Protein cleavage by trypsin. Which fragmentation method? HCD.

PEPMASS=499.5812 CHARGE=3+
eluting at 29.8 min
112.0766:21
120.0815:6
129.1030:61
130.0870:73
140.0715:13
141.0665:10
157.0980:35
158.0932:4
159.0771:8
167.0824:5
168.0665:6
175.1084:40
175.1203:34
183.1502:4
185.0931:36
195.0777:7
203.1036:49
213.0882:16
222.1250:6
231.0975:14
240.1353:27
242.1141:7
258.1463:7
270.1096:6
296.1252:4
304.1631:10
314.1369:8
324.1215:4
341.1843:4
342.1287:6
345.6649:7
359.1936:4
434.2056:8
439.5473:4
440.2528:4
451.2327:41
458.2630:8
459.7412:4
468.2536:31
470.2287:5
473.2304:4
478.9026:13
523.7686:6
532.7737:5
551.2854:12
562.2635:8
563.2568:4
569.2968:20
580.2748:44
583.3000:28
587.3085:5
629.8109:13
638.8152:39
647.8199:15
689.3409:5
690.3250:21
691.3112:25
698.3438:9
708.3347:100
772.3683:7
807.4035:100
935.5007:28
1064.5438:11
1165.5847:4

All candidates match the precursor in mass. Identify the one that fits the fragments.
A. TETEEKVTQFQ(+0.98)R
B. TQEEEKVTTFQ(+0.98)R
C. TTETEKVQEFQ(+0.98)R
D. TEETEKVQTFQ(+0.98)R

C

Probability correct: 99%
Annotation: 120.0815 Imm-F, 158.0932 y1-NH3, 175.1084 a2, 175.1203 y1, 185.0931 b2-H2O, 203.1036 b2, 213.0882 internal TE-H2O, 231.0975 internal TE, 240.1353 internal EK-H2O, 258.1463 internal EK, 304.1631 y2, 314.1369 b3-H2O, 341.1843 internal TEK-H2O, 359.1936 internal TEK, 434.2056 y3-NH3, 451.2327 y3, 458.2630 internal TEKV, 459.7412 y7-NH3(2+), 468.2536 y7(2+), 523.7686 y8-H2O(2+), 532.7737 y8(2+), 562.2635 y4-H2O, 580.2748 y4, 583.3000 y9(2+), 638.8152 y10-H2O(2+), 647.8199 y10(2+), 689.3409 y11-H2O(2+), 691.3112 y5-NH3, 698.3438 y11(2+), 708.3347 y5, 807.4035 y6, 935.5007 y7, 1064.5438 y8, 1165.5847 y9